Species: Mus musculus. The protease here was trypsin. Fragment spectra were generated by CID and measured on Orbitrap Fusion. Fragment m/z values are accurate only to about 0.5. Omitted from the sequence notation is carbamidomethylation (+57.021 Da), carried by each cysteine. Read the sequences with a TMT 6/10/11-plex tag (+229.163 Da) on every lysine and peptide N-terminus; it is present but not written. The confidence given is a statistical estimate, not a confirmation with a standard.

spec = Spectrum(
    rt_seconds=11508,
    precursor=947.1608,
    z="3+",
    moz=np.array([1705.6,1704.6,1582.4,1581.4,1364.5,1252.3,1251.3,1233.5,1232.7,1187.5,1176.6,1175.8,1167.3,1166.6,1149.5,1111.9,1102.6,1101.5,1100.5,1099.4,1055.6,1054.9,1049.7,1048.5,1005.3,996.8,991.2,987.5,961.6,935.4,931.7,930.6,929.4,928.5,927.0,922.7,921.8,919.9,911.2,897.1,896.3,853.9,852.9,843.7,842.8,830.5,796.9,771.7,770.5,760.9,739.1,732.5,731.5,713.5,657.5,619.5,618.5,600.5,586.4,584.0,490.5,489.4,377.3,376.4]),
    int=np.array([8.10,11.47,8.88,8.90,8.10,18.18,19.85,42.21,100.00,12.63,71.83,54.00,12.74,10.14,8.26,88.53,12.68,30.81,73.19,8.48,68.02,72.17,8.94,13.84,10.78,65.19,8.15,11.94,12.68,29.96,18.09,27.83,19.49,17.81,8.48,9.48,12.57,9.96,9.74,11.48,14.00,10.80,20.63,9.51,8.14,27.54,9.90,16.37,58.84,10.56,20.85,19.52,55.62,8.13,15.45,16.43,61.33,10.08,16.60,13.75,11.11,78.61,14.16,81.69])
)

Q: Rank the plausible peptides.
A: DLQAICGLSCDELSSMVLELK
P(correct): 99%

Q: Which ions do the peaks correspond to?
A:
* 376.4 = y1
* 377.3 = y1 iso1
* 489.4 = y2
* 490.5 = y2 iso1
* 586.4 = b3
* 600.5 = y3-H2O
* 618.5 = y3
* 619.5 = y3 iso1
* 657.5 = b4
* 713.5 = y4-H2O
* 731.5 = y4
* 732.5 = y4 iso1
* 770.5 = b5
* 771.7 = b5 iso1
* 830.5 = y5
* 852.9 = b13(2+)
* 927.0 = y14(2+)
* 930.6 = b6
* 931.7 = b6 iso1
* 961.6 = y6
* 987.5 = b7
* 996.8 = b16-H2O(2+)
* 1054.9 = b17(2+)
* 1111.9 = b18(2+)
* 1167.3 = b19-H2O(2+)
* 1175.8 = b19(2+)
* 1232.7 = b20(2+)

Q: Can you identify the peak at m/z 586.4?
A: The peak at m/z 586.4 belongs to b3, i.e. the first 3 residues (DLQ), charge 1+.

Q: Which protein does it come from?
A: Thrombospondin-1 (Thbs1, P35441), residues 265 to 285.

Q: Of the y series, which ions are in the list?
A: y1, y2, y3, y4, y5, y6 and y14.